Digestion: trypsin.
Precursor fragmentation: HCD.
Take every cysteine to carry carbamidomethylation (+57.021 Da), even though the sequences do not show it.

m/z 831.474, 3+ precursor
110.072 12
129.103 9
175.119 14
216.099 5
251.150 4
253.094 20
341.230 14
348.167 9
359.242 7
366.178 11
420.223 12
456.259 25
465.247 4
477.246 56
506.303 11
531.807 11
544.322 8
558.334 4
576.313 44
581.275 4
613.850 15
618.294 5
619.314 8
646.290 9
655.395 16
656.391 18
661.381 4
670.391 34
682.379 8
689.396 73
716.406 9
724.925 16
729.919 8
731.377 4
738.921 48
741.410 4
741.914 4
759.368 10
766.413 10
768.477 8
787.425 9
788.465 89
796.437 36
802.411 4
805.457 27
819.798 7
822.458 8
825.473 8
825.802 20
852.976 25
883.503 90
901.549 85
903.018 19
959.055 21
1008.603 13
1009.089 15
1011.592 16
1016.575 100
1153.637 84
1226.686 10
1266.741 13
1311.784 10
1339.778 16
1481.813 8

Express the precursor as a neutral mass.
2491.400 Da, found by subtracting 1.00728 from the m/z and multiplying the difference by 3.

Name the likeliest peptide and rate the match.
ALRDAKLDKSQIHDIVLVGGSTR
Confidence in the match: firm, 99%

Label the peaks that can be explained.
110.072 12 imm. H
129.103 9 unassigned
175.119 14 y1
216.099 5 int(SQ)
251.150 4 int(IH)
253.094 20 int(HD)
341.230 14 b3
348.167 9 unassigned
359.242 7 unassigned
366.178 11 int(IHD)
420.223 12 y4
456.259 25 b4
465.247 4 int(HDIV)
477.246 56 y5
506.303 11 b9 2+
531.807 11 unassigned
544.322 8 unassigned
558.334 4 unassigned
576.313 44 y6
581.275 4 unassigned
613.850 15 b11 2+
618.294 5 unassigned
619.314 8 unassigned
646.290 9 unassigned
655.395 16 b6
656.391 18 unassigned
661.381 4 b12-H2O 2+
670.391 34 b12 2+
682.379 8 unassigned
689.396 73 y7
716.406 9 unassigned
724.925 16 unassigned
729.919 8 b13-H2O 2+
731.377 4 unassigned
738.921 48 b13 2+
741.410 4 y14 2+
741.914 4 y14 2+ isotope
759.368 10 unassigned
766.413 10 unassigned
768.477 8 b7
787.425 9 b14-H2O 2+
788.465 89 y8
796.437 36 b14 2+
802.411 4 unassigned
805.457 27 y15 2+
819.798 7 unassigned
822.458 8 unassigned
825.473 8 parent-H2O 3+
825.802 20 parent-NH3 3+
852.976 25 b15 2+
883.503 90 b8
901.549 85 y9
903.018 19 unassigned
959.055 21 b17 2+
1008.603 13 unassigned
1009.089 15 unassigned
1011.592 16 b9
1016.575 100 y10
1153.637 84 y11
1226.686 10 b11
1266.741 13 unassigned
1311.784 10 a12
1339.778 16 b12
1481.813 8 y14